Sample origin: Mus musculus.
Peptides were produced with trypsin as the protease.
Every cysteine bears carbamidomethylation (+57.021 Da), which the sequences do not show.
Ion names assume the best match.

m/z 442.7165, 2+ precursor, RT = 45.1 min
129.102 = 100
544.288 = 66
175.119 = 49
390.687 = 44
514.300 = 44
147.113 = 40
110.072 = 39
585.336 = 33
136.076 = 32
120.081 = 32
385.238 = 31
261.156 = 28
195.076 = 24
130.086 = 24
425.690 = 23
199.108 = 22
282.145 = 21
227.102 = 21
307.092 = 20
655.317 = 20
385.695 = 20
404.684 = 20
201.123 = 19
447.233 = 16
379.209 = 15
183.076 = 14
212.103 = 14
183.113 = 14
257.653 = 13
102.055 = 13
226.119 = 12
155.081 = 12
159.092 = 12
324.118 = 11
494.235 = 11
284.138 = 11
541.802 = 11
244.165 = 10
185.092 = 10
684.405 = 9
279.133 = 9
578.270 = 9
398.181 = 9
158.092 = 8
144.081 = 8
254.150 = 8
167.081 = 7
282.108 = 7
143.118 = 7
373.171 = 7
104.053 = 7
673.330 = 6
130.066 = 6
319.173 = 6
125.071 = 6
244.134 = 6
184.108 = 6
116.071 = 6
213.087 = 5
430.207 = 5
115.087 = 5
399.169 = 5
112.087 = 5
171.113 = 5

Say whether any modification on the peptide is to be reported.
No, there is none to report.

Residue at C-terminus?
K = lysine.

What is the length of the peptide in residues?
7 residues in total.

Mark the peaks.
102.055 [immonium E] | 129.102 [y1-H2O+] | 130.086 [y1-NH3+] | 147.113 [y1+] | 159.092 [immonium W] | 184.108 [a2+] | 195.076 [b2-NH3+] | 212.103 [b2+] | 261.156 [y2+] | 324.118 [b3-NH3+] | 385.695 [y6++] | 398.181 [PWN internal] | 430.207 [y3-NH3+] | 447.233 [y3+] | 544.288 [y4+] | 655.317 [y5-H2O+] | 673.330 [y5+]

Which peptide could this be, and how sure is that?
NPEPWNK - 99%

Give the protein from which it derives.
Cytochrome c oxidase subunit NDUFA4 (Ndufa4, Q62425), residues 50 to 56.

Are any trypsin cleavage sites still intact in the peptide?
Zero.